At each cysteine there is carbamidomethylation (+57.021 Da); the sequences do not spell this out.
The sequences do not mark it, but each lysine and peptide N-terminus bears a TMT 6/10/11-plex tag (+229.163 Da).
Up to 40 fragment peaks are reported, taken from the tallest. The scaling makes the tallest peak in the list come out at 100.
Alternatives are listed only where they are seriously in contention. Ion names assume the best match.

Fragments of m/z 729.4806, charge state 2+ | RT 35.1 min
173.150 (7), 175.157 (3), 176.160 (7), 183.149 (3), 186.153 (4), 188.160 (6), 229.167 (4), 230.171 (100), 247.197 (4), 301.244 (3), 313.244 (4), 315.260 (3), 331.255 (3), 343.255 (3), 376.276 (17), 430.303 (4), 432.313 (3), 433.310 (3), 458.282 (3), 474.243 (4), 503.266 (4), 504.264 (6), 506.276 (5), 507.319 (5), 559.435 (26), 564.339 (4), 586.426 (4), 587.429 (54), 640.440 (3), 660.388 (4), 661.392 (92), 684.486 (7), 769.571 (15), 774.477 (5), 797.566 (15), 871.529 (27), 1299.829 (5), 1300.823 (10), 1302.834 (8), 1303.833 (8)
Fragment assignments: 230.171 -> whole tag; 376.276 -> y1; 507.319 -> y2; 559.435 -> a1; 564.339 -> y3; 587.429 -> b1; 661.392 -> y4; 684.486 -> b2; 769.571 -> a3; 774.477 -> y5; 797.566 -> b3; 871.529 -> y6
Possible peptides: {"KPIPGMK": "secure"}
Modified residues: only the fixed ones
Chemical formula: C59[13C]12H123N12[15N]3O14S
Mass error: +4.0 ppm
Backbone bonds with an ion: 6 of 6
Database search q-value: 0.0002
Protein: Small muscular protein (Smpx, Q9DC77)
Protein's organism: Mus musculus
Residues whose order the peaks leave open: none

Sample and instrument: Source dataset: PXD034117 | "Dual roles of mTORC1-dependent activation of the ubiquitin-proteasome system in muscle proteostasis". Species sampled: Mus musculus. Proteolytic enzyme: trypsin. Data acquired on Q Exactive HF.